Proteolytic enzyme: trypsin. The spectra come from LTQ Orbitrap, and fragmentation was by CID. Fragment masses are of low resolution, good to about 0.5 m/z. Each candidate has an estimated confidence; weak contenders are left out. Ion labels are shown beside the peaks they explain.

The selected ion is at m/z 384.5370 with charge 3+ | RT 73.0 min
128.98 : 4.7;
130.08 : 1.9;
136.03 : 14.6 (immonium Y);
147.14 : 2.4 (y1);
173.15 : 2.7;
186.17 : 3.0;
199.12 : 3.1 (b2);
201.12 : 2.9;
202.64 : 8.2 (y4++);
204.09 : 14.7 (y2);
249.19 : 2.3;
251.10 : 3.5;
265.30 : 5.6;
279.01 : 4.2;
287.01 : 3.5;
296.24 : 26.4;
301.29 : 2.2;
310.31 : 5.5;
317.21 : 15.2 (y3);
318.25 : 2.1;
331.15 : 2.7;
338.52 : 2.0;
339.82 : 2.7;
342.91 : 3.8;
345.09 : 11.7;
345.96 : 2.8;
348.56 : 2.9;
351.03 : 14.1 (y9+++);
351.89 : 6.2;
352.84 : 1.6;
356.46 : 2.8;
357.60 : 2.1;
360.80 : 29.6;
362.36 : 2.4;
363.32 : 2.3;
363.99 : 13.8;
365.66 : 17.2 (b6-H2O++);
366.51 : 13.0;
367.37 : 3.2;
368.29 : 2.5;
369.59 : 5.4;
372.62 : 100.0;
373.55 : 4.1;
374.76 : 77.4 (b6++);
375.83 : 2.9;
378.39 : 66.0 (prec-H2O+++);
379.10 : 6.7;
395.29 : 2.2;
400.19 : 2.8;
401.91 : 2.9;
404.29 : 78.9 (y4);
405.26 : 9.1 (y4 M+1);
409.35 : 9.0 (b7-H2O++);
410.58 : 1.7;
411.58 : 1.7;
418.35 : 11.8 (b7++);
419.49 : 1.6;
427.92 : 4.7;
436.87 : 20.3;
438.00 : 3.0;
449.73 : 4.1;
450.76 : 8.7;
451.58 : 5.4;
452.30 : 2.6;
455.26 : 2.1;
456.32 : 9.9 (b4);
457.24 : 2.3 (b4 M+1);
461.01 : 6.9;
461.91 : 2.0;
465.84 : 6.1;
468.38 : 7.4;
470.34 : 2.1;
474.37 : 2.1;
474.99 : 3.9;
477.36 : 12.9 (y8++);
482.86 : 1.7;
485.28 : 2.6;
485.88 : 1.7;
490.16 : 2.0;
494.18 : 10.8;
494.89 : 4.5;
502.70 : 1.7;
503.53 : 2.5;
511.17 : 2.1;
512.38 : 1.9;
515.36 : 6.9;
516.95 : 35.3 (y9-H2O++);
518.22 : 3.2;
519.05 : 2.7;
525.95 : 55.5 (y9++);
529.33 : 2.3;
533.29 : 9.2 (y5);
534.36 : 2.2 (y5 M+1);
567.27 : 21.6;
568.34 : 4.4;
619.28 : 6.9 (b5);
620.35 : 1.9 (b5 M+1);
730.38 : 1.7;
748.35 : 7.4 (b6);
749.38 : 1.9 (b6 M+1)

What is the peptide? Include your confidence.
{"TPKEYESLGK": "99%"}

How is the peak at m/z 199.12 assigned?
m/z 199.12 = b2; the first 2 residues (TP), charge 1+.

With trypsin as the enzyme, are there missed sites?
Yes, 1: after K3.

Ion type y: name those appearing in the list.
y1, y2, y3, y4, y5, y8 and y9.

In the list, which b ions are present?
b2, b4, b5, b6 and b7.